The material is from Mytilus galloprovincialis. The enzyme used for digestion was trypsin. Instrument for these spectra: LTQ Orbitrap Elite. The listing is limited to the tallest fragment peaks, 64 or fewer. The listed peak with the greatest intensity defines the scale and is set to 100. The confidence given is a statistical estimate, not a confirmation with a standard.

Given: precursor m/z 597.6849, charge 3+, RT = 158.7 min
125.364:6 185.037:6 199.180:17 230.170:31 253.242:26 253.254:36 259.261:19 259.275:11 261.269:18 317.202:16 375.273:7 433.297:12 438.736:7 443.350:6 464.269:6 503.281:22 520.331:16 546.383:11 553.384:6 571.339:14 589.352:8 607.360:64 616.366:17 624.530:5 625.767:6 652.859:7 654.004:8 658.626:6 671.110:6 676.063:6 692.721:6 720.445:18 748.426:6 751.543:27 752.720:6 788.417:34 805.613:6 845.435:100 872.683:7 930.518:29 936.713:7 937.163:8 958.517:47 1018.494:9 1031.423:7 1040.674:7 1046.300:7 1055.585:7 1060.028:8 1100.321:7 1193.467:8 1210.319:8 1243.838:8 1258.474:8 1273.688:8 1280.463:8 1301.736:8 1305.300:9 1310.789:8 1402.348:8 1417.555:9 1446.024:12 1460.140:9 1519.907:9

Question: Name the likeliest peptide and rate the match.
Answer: [+229.1629]-SWLGDGLLISSGK[+229.1629] (99%)

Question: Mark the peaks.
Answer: 230.170 -> tag ion, 317.202 -> b(1), 433.297 -> y(2), 503.281 -> b(2), 520.331 -> y(3), 589.352 -> y(4)-H2O, 607.360 -> y(4), 616.366 -> b(3), 720.445 -> y(5), 788.417 -> b(5), 845.435 -> b(6), 930.518 -> a(7), 958.517 -> b(7)

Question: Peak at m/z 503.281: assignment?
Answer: m/z 503.281: b(2), the first 2 residues (SW), charge 1+.

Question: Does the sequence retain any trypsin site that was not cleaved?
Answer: None.

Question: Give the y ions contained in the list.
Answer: y2, y3, y4 and y5.

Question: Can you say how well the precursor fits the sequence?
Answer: Taking 597.6854 as the calculated m/z, the error equals -0.8 ppm.